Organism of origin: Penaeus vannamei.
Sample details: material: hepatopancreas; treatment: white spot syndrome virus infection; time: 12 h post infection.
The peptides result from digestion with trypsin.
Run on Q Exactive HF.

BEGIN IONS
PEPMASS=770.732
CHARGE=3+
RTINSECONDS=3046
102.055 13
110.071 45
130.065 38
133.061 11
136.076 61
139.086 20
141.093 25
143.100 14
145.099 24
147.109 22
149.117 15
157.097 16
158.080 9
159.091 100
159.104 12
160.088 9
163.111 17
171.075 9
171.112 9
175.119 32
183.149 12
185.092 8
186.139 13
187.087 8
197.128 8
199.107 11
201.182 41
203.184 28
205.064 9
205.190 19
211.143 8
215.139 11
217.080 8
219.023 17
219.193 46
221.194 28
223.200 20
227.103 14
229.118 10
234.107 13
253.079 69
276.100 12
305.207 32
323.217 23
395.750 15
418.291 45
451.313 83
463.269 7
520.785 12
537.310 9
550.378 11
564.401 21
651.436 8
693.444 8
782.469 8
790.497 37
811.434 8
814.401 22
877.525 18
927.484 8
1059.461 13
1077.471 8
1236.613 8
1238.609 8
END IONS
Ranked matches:
1) M[+15.9949]GAIC[+57.0215]GLDGSVWAVSPELK[+304.2054], probability 90%
Mods: oxidation on M1, carbamidomethylation on C5 and an iTRAQ 8-plex tag on K19 | Formula: C94[13C]7H164N25[15N]O31S2 | Explained intensity: 25% | Bonds covered: 8 of 18 | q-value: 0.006 | Measured neutral mass: 2309.174 Da | Order not fixed by the main ion series: M1-G2, I4-V11, W12-V14
Marked peaks: y1 +K[+304.2054] (451.313); y2 +L (564.401); y3 +E (693.444); y4 +P (790.497); y4(2+) (395.750); y5 +S (877.525); b2 +M[+15.9949]G (205.064); b3 +A (276.100); b11 (1077.471); b11-H2O (1059.461); immonium E (102.055); immonium W (159.091)